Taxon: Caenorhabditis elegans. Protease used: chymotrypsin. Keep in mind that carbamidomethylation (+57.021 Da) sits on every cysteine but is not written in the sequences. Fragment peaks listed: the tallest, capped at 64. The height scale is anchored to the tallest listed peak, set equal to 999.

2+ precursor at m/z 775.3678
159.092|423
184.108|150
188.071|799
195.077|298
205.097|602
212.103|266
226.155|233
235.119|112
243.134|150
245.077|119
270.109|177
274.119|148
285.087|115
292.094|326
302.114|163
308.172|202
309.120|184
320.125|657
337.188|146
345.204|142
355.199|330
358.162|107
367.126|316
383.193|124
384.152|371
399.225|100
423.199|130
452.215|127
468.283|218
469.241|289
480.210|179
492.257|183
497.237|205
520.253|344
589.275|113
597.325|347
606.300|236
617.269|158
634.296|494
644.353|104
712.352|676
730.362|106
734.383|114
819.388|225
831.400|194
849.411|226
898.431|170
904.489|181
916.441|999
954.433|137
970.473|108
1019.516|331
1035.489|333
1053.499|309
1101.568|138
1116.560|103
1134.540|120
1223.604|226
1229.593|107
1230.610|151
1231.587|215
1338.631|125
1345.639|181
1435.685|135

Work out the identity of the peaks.
y7+ (916.441) | int. PKELED (712.352) | y2+ (320.125) | y1+ (205.097) | b6+ (634.296) | W immonium (159.092) | b4+ (384.152) | int. PKELE (597.325) | int. PDGIH (520.253) | y8-H2O+ (1035.489) | int. PKE (355.199) | b4-NH3+ (367.126) | y8+ (1053.499) | b2-NH3+ (195.077) | a5+ (469.241) | b2+ (212.103) | a6+ (606.300) | int. PK (226.155) | y10+ (1223.604) | y6+ (819.388) | int. PKEL (468.283) | b5+ (497.237) | int. GIH (308.172) | b3-H2O+ (309.120) | int. HPKE (492.257) | b12+ (1345.639) | b5-NH3+ (480.210) | int. PDG (270.109) | y7-H2O+ (898.431) | y2-H2O+ (302.114) | b6-NH3+ (617.269) | b11+ (1230.610) | a2+ (184.108) | int. EL (243.134) | int. PKE-H2O (337.188) | b10+ (1101.568) | y12+ (1435.685) | int. DGIH (423.199) | y11+ (1338.631) | int. PDGI (383.193) | int. ED (245.077) | int. HP (235.119) | b9-H2O+ (970.473) | int. LED (358.162)

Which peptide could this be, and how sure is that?
  NPDGIHPKELEDW - 99%